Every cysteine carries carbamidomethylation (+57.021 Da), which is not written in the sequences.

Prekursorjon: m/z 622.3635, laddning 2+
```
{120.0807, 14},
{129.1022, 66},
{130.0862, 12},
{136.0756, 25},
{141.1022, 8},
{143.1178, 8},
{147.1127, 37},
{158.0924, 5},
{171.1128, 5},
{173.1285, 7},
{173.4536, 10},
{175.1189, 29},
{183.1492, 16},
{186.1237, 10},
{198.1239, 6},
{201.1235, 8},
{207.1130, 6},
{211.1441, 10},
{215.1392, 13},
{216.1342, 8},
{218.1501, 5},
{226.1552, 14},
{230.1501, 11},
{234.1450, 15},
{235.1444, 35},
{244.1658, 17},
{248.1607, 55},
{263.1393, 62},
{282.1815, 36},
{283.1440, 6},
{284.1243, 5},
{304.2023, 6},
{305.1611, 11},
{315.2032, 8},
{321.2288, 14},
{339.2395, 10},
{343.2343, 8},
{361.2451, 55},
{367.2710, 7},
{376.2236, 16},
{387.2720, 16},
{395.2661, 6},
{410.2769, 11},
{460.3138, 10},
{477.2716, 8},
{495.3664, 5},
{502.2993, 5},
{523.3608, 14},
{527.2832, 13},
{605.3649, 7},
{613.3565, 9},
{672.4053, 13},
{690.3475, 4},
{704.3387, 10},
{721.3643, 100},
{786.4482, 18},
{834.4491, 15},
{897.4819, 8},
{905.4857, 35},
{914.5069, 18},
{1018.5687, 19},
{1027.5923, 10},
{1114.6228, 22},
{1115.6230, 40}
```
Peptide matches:
1) KPIAIPGTYQR (confidence 99%)
PTMs: none
Chemical formula: C57H94N16O15
Calculated monoisotopic mass: 1242.7085 Da
Matched intensity: 36%
Bonds covered: 6 of 10
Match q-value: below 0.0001
Taxon: Fusobacterium nucleatum
Measured neutral mass: 1242.712 Da
Stretches of unproven order: P6-Q10
Annotation: 136.0756 [Y immonium], 158.0924 [y1-NH3], 175.1189 [y1], 226.1552 [b2], 282.1815 [PIA internal], 321.2288 [b3-H2O], 339.2395 [b3], 395.2661 [PIAI internal], 410.2769 [b4], 495.3664 [a5], 523.3608 [b5], 613.3565 [precursor-H2O^2], 704.3387 [y6-NH3], 721.3643 [y6], 834.4491 [y7], 905.4857 [y8], 1018.5687 [y9], 1115.6230 [y10]

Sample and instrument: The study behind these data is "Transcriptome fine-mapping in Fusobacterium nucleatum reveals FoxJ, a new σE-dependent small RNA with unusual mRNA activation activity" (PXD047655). Origin (species): Fusobacterium nucleatum subsp. nucleatum ATCC 23726. Recorded for this sample: strain: ATCC 23726; material: cells; genome: NZ_CP028109.1. Proteolysis: trypsin. Peptides were fragmented with HCD and the spectra were recorded on Orbitrap Fusion.